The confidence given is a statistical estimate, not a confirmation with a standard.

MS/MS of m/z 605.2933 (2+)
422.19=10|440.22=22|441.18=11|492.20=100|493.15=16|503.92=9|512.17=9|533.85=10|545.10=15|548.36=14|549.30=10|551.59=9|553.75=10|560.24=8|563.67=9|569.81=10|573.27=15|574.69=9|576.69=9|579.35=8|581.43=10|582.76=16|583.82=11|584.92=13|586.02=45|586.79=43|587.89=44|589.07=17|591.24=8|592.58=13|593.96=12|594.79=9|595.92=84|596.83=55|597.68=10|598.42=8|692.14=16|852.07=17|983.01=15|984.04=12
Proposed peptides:
1) LLMC(+57.02)M(+15.99)GEAIR - 70%
2) LLMC(+57.02)M(+15.99)GEALR - 25%
Ions assigned, taking the likeliest candidate:
  545.10 y5
  692.14 y6
  852.07 y7
  983.01 y8
  492.20 y8++
  595.92 p-H2O++
  984.04 y8 13C

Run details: The enzyme used for digestion was trypsin. Peptide fragmentation: CID. Fragment masses are of low resolution, good to about 0.5 m/z.